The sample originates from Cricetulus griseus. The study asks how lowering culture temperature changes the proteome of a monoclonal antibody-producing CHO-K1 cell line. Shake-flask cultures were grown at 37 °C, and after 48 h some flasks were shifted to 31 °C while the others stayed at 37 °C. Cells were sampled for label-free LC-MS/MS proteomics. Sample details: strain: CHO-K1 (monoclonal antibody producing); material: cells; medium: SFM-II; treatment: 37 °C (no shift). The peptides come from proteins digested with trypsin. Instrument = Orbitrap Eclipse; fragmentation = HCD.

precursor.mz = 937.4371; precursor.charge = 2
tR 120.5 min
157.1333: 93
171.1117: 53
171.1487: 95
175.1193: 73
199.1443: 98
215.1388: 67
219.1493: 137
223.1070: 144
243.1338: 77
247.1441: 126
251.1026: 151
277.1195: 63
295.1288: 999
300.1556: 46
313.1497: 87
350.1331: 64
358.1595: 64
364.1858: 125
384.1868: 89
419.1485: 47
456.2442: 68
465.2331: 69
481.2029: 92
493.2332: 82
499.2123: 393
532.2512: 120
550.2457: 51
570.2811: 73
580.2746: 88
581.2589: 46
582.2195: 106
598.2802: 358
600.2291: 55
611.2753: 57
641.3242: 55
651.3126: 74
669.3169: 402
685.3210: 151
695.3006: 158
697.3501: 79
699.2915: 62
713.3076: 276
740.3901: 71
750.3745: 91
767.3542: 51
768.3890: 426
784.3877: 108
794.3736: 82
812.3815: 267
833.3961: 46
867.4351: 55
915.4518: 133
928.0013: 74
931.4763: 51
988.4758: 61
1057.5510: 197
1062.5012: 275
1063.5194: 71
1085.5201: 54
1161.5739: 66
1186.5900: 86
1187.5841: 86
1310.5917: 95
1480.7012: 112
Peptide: SYIEGYVPSQADVAVFE - fairly confident
PTMs: none | Chemical formula: C86H124N18O29 | Error: -9.9 ppm | Share of listed intensity explained: 54% | Backbone bonds with an ion: 11 of 16 | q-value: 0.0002 | Protein: Elongation factor 1-beta (Eef1b2, A0A3L7IBK4) | Observed mass: 1872.860 Da | Cleavage: one end was not made by the enzyme
Peak labels: 295.13 is y2, 465.23 is y4, 750.37 is y7, 1062.50 is y10, 1161.57 is y11, 251.10 is b2, 364.19 is b3, 493.23 is b4, 550.25 is b5, 713.31 is b6, 812.38 is b7, 1310.59 is b12, 1480.70 is b14, 277.12 is y2-18, 695.30 is b6-18, 794.37 is b7-18, 223.11 is a2, 685.32 is a6, 784.39 is a7, 300.16 is IEG internal, 313.15 is PSQ internal, 350.13 is EGY internal, 384.19 is PSQA internal, 499.21 is PSQAD internal, 598.28 is PSQADV internal